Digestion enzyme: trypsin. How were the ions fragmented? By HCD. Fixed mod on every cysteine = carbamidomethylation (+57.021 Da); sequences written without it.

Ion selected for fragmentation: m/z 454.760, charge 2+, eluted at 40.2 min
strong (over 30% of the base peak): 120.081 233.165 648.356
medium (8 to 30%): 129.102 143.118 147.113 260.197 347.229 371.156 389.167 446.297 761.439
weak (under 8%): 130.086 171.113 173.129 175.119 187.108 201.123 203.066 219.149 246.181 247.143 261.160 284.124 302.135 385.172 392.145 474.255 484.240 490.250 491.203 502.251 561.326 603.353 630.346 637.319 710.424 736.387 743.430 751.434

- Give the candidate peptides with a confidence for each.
  FLSDVSLK
Match confidence: near certain, 99%

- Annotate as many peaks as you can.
  147.113 y_1
260.197 y_2
347.229 y_3
446.297 y_4
561.326 y_5
648.356 y_6
761.439 y_7
261.160 b_2
129.102 y_1-H2O
130.086 y_1-NH3
630.346 y_6-H2O
743.430 y_7-H2O
233.165 a_2
173.129 internal-LS-CO
187.108 internal-VS
201.123 internal-LS
203.066 internal-SD
284.124 internal-SDV-H2O
302.135 internal-SDV
389.167 internal-SDVS
120.081 imm. F

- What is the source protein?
  Nucleosome assembly protein 1-like 3 (NAP1L3, Q99457), residues 339 to 346.

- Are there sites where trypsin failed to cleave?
  No, none.

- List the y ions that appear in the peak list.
  y1, y2, y3, y4, y5, y6 and y7.

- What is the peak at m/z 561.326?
  m/z 561.326 = y_5; the last 5 residues (DVSLK), charge 1+.